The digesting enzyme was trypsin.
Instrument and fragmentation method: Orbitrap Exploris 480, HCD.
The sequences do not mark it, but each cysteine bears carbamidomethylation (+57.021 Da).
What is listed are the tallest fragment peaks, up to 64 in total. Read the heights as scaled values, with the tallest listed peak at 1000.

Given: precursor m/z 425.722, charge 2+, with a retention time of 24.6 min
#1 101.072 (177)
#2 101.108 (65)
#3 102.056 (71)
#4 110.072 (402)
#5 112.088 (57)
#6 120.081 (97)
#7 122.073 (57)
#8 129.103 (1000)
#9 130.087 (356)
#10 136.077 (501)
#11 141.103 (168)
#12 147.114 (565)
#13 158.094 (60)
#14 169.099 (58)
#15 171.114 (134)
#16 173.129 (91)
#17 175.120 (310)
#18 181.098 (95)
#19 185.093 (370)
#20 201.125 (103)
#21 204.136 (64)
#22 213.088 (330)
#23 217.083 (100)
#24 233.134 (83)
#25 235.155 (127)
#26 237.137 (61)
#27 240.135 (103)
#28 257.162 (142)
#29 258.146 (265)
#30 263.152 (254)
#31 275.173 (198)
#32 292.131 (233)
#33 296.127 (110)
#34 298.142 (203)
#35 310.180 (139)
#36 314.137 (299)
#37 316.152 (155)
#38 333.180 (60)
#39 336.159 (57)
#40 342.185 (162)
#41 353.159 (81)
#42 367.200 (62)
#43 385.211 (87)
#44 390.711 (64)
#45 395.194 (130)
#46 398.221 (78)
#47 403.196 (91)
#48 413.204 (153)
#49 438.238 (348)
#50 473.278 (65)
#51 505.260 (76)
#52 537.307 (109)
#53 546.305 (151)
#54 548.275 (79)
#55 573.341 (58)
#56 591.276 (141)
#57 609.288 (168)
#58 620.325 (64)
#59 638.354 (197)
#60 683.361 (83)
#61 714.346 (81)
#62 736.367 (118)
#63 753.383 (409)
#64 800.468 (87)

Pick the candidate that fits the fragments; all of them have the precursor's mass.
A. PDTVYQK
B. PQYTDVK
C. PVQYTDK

Choose A, PDTVYQK. In terms of matched b and y ions, the counts are 9 for A, 2 for B and 2 for C.

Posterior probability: 0.99
Fragment annotation: 147.114 is y1 | 275.173 is y2 | 438.238 is y3 | 537.307 is y4 | 638.354 is y5 | 753.383 is y6 | 213.088 is b2 | 314.137 is b3 | 413.204 is b4 | 129.103 is y1-H2O | 130.087 is y1-NH3 | 257.162 is y2-H2O | 258.146 is y2-NH3 | 296.127 is b3-H2O | 395.194 is b4-H2O | 185.093 is a2 | 385.211 is a4 | 298.142 is int. DTV-H2O | 316.152 is int. DTV | 101.072 is immonium Q | 101.108 is immonium K | 136.077 is immonium Y